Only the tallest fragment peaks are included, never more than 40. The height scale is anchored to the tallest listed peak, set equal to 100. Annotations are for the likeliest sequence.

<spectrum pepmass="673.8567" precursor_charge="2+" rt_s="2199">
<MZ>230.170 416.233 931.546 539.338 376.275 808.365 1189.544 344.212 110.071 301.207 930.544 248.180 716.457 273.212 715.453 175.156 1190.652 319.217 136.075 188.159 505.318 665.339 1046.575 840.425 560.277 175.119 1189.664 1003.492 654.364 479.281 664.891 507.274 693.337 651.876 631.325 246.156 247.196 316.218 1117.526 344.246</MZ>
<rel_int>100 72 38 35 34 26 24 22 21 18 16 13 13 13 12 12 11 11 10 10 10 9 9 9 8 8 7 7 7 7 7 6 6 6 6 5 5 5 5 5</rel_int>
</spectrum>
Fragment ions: [(376.275, "y1 +K(tmt)"), (539.338, "y2 +Y"), (654.364, "y3 +D"), (840.425, "y5 +GE"), (1003.492, "y6 +Y"), (344.212, "b1 +(tmt)-N"), (507.274, "b2 +Y"), (693.337, "b4 +GE"), (808.365, "b5 +D"), (316.218, "a1"), (479.281, "a2"), (665.339, "prec-NH3(2+)"), (136.075, "Y immonium"), (230.170, "cleaved tag")]
Putative IDs:
- (tmt)-NYGEDYK(tmt) (prob. 98%)
Calculated monoisotopic mass: 1345.6920 Da
Bond coverage: 5 of 6
Source protein: MORN repeat protein, putative (PF3D7_1461400, Q8IKL8)
Protein positions: 206-212
Cleavage: one end was not made by the enzyme

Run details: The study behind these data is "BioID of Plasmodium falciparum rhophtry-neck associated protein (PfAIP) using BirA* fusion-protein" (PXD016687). The specimen is from Plasmodium falciparum. Conditions of this sample: material: schizont-infected erythrocytes; genotype: PfAIP-2xFKBP-GFP with mCherry-FRB-BirA* ligase; extract: streptavidin enrichment of biotinylated proteins; method: TMT labelling, nanoLC-MS/MS Q Exactive Plus, positive DDA; mixed samples: rapalog-treated and untreated. The digest was prepared with trypsin.